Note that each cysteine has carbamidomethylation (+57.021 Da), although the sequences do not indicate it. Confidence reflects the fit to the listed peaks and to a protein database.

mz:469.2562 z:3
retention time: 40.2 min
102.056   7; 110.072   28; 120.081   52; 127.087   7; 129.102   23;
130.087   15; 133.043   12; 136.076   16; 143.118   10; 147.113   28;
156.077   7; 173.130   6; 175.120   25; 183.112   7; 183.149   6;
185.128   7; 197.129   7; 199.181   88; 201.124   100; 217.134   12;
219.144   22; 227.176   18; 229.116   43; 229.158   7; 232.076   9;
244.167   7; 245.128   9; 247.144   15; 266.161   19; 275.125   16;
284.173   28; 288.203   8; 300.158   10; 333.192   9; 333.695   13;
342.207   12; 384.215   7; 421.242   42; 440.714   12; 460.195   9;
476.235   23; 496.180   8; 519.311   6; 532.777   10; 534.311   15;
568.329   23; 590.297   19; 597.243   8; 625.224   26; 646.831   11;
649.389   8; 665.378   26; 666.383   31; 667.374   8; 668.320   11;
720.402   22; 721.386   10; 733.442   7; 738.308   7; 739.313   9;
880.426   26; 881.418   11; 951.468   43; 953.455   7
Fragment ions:
y1 +K: 147.113
y2 +H: 284.173
y4 +IH: 534.311
y5 +W: 720.402
y6 +C: 880.426
y6++: 440.714
y7 +A: 951.468
y7++: 476.235
y8++ +I: 532.777
y9++ +D: 590.297
y10++ +L: 646.831
b2 +LL: 227.176
b3 +D: 342.207
y1-H2O: 129.102
y1-NH3: 130.087
y2-H2O: 266.161
a2: 199.181
internal DIA: 300.158
immonium H: 110.072
immonium C(cam): 133.043
Candidate: LLDIACWIHHK, near certain
Mods: only the fixed ones; Calculated mass: 1404.7336 Da; Mass error: +9.3 ppm; Matched intensity: 40%; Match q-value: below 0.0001; Protein: Cathepsin D (CTSD, P07339); Position in protein: 112-122; Taxon: Homo sapiens; Observed mass: 1404.747 Da
Another precursor seems to contribute: ADHGDELPFVFR, 3+, precursor 468.23. Ions: y1 175.120, b5 496.180, y4 568.329, b6 625.224, y5 665.378, b7 738.308

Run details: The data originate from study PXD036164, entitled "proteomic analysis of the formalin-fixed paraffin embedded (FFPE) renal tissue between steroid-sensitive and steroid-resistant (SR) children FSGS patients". Sample organism: Homo sapiens. Conditions of this sample: material: kidney biopsy, formalin-fixed paraffin-embedded; clinical group: focal segmental glomerulosclerosis (children). Digested with trypsin. Tandem mass spectra were obtained on Q Exactive HF by means of HCD fragmentation.